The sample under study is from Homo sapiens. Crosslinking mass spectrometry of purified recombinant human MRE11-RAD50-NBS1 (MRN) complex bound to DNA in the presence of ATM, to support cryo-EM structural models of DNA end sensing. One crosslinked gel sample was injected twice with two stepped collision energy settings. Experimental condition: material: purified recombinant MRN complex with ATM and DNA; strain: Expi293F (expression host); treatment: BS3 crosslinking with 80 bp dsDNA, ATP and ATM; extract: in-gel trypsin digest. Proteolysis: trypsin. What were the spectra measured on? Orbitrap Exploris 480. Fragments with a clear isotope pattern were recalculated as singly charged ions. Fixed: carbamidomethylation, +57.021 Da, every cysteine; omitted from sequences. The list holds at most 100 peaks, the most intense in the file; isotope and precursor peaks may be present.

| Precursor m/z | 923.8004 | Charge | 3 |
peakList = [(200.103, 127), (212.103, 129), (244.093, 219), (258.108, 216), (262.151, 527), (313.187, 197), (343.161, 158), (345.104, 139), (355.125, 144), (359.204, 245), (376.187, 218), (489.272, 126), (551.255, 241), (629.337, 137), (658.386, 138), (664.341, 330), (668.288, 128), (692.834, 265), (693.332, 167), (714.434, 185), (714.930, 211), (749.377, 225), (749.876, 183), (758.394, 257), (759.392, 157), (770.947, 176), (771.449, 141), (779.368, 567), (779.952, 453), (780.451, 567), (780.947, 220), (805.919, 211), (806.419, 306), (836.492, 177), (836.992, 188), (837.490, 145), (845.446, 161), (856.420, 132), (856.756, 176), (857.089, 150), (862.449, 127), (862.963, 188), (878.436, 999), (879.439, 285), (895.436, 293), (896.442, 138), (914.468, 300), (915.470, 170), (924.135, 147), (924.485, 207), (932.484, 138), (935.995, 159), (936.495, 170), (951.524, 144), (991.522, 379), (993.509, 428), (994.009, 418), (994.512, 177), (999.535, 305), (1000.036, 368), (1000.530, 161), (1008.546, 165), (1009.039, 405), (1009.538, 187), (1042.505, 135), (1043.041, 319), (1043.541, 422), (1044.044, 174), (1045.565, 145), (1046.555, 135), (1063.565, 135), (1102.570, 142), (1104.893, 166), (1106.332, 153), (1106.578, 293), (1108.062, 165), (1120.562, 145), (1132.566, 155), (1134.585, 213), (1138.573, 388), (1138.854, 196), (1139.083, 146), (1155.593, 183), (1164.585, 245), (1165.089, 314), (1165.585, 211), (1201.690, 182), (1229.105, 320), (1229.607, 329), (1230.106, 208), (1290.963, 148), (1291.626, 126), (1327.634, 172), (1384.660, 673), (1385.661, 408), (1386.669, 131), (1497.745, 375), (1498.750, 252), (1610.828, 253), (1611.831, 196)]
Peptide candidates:
#1 LAQENEVDFILLGGDLFHENK(+27.99)PSR	85%
PTMs: formylation on K21 | Molecular formula: C123H189N33O40 | Precursor mass error: +0.9 ppm | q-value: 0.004 | Order not shown by the fragments: L1-Q3, N5-E6, F9-I10, G14-D15, H18-E19, N20-K21, S23-R24
Fragment annotation:
y2: 262.151
b3: 313.187
NEV internal: 343.161
y3: 359.204
DFI internal: 376.187
DFIL internal: 489.272
y5: 629.337
b6-17: 668.288
y12(2+): 692.834
y12(2+) isotope: 693.332
y13(2+): 749.377
y13(2+) isotope: 749.876
y14(2+): 805.919
y14(2+) isotope: 806.419
y7: 895.436
y7 isotope: 896.442
y16(2+): 935.995
y16(2+) isotope: 936.495
y17(2+): 993.509
y17(2+) isotope: 994.009
y17(2+) 2nd isotope: 994.512
y8: 1042.505
y18(2+): 1043.041
y18(2+) isotope: 1043.541
y18(2+) 2nd isotope: 1044.044
y9-17: 1138.573
y9: 1155.593
y20(2+): 1164.585
y20(2+) isotope: 1165.089
y20(2+) 2nd isotope: 1165.585
y21(2+): 1229.105
y21(2+) isotope: 1229.607
y21(2+) 2nd isotope: 1230.106
y11: 1327.634
y12: 1384.660
y12 isotope: 1385.661
y12 2nd isotope: 1386.669
y13: 1497.745
y13 isotope: 1498.750
y14: 1610.828
y14 isotope: 1611.831